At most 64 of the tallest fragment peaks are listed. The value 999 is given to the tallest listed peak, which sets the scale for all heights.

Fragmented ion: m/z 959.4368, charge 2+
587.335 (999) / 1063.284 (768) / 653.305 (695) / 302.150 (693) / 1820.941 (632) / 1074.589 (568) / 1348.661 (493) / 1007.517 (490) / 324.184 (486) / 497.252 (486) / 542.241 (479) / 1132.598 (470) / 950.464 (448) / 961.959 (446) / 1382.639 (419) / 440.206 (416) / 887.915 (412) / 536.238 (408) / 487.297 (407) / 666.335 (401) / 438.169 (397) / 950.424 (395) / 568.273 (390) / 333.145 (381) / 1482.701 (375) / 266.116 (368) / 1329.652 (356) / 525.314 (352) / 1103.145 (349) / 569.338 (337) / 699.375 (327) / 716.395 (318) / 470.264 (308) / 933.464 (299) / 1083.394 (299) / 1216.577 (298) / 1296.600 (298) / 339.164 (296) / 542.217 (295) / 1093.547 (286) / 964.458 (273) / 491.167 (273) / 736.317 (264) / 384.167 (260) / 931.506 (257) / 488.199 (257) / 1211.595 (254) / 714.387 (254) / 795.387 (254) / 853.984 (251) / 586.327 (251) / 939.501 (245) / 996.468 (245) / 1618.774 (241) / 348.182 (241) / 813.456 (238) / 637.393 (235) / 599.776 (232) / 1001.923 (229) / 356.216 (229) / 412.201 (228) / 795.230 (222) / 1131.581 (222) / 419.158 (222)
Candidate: ASYDVSDSGQLEHVQPW (85%)
Modifications: none; Mass error: +2.6 ppm; Intensity explained: 15%; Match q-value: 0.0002; Taxon: Homo sapiens; Neutral mass: 1916.859 Da; Peptide ends: one end was not made by the enzyme; Order not fixed by the main ion series: A1-V5, S6-S8, G9-L11, H13-Q15, P16-W17
Peak assignments: y2 = 302.150 | y3-18 = 412.201 | b4-18 = 419.158 | b5 = 536.238 | y5 = 666.335 | b14-17(2+) = 736.317 | y6 = 795.387 | parent-18(2+) = 950.424 | y9 = 1093.547 | y12 = 1382.639

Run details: Origin (species): Homo sapiens. Peptides were produced with trypsin as the protease. Acquired on timsTOF Pro. Where isotope peaks gave a fragment's charge, it was converted to its singly charged m/z.